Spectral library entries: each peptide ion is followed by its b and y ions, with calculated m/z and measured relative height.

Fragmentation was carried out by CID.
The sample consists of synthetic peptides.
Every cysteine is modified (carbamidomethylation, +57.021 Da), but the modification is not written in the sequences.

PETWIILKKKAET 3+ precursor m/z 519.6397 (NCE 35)
```
227.103 8 = b2
328.150 2 = b3
352.719 2 = y6(2+)
409.261 6 = y7(2+)
448.240 3 = y4
465.803 5 = y8(2+)
491.292 2 = b8(2+)
514.230 29 = b4
576.335 10 = y5
615.384 9 = y10(2+)
619.387 3 = b10(2+)
627.314 9 = b5
654.906 2 = b11(2+)
665.908 100 = y11(2+)
704.430 8 = y6
719.427 10 = b12(2+)
730.430 50 = y12(2+)
740.398 7 = b6
817.514 7 = y7
853.482 2 = b7
930.598 2 = y8
```

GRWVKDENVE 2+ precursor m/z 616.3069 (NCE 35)
```
214.130 11 = b2
247.129 8 = y2
361.172 3 = y3
371.703 4 = b6(2+)
400.209 9 = b3
436.225 10 = b7(2+)
490.214 8 = y4
493.246 16 = b8(2+)
499.278 92 = b4
542.780 100 = b9(2+)
587.796 7 = y9(2+)
605.241 2 = y5
627.373 37 = b5
733.336 15 = y6
742.399 40 = b6
832.405 3 = y7
871.442 30 = b7
985.485 10 = b8
1018.484 7 = y8
1084.553 1 = b9
```

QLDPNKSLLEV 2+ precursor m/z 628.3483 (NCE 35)
```
242.150 5 = b2
247.129 10 = y2
344.716 10 = y6(2+)
357.177 9 = b3
360.213 7 = y3
401.737 7 = y7(2+)
450.263 5 = y8(2+)
454.230 3 = b4
473.297 7 = y4
505.287 10 = b9(2+)
507.777 3 = y9(2+)
564.319 3 = y10(2+)
568.273 3 = b5
569.809 100 = b10(2+)
688.424 2 = y6
696.367 3 = b6
783.400 3 = b7
896.484 14 = b8
899.520 14 = y8
1009.568 34 = b9
1014.547 10 = y9
```

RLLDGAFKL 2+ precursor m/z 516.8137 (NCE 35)
```
260.197 10 = y2
383.277 2 = b3
407.265 5 = y3
451.266 2 = b8(2+)
498.303 46 = b4
535.324 21 = y5
555.325 2 = b5
626.362 30 = b6
773.430 100 = b7
901.525 7 = b8
```

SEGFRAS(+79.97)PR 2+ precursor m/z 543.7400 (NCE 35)
```
175.119 8 = y1
255.607 3 = y4(2+)
272.172 100 = y2
274.103 1 = b3
407.192 2 = y6(2+)
421.172 2 = b4
435.703 16 = y7(2+)
439.170 5 = y3
456.684 1 = b8(2+)
500.224 3 = y8(2+)
510.207 4 = y4
577.273 4 = b5
648.310 6 = b6
666.308 3 = y5
813.377 2 = y6
815.308 8 = b7
870.398 1 = y7
912.361 1 = b8
```

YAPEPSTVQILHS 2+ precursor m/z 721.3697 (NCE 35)
```
461.203 3 = b4
491.272 5 = y9(2+)
597.336 2 = y5
604.320 100 = y11(2+)
639.838 3 = y12(2+)
668.848 1 = b12(2+)
981.536 22 = y9
1207.632 4 = y11
```

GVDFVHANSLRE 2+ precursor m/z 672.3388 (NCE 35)
```
272.124 9 = b3
304.162 3 = y2
328.164 5 = b6(2+)
345.182 2 = y6(2+)
413.712 24 = y7(2+)
417.246 3 = y3
419.193 17 = b4
463.246 9 = y8(2+)
464.220 2 = b9(2+)
504.278 9 = y4
518.261 12 = b5
520.762 3 = b10(2+)
536.780 22 = y9(2+)
594.294 28 = y10(2+)
598.812 40 = b11(2+)
618.321 31 = y5
655.320 43 = b6
689.358 57 = y6
726.357 16 = b7
826.417 100 = y7
840.400 7 = b8
925.485 22 = y8
927.432 3 = b9
1040.516 3 = b10
1072.553 3 = y9
1187.580 5 = y10
```

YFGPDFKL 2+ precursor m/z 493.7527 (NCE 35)
```
260.197 3 = y2
311.139 35 = b2
338.687 2 = y6(2+)
368.160 9 = b3
407.265 18 = y3
412.221 2 = y7(2+)
428.205 58 = b7(2+)
465.213 13 = b4
580.240 13 = b5
619.345 10 = y5
676.366 100 = y6
727.309 5 = b6
823.435 6 = y7
855.404 12 = b7
```

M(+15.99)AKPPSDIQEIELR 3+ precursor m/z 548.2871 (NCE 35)
```
175.119 8 = y1
219.080 7 = b2
265.668 2 = y4(2+)
271.144 1 = b5(2+)
288.203 18 = y2
314.660 1 = b6(2+)
330.190 7 = y5(2+)
347.175 7 = b3
372.173 22 = b7(2+)
394.219 34 = y6(2+)
417.246 40 = y3
428.715 74 = b8(2+)
444.228 3 = b4
450.761 12 = y7(2+)
492.745 100 = b9(2+)
508.275 4 = y8(2+)
530.330 86 = y4
541.280 1 = b5
557.266 35 = b10(2+)
600.317 8 = y10(2+)
613.808 14 = b11(2+)
628.312 8 = b6
648.843 10 = y11(2+)
659.372 87 = y5
678.329 30 = b12(2+)
712.891 7 = y12(2+)
734.871 7 = b13(2+)
743.339 39 = b7
748.409 8 = y13(2+)
787.431 62 = y6
856.423 34 = b8
900.515 2 = y7
984.482 5 = b9
1113.525 1 = b10
```

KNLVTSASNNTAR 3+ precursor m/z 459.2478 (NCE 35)
```
175.119 21 = y1
231.127 7 = y4(2+)
246.156 29 = y2
278.676 14 = b5(2+)
288.148 14 = y5(2+)
322.192 14 = b6(2+)
331.664 71 = y6(2+)
347.204 50 = y3
357.711 71 = b7(2+)
367.183 29 = y7(2+)
401.227 100 = b8(2+)
410.699 50 = y8(2+)
455.298 7 = b4
515.270 79 = b10(2+)
556.345 36 = b5
565.794 43 = b11(2+)
567.299 50 = y11(2+)
575.290 57 = y5
601.312 14 = b12(2+)
624.321 14 = y12(2+)
643.377 36 = b6
662.322 93 = y6
714.414 57 = b7
733.359 14 = y7
801.446 14 = b8
820.391 14 = y8
```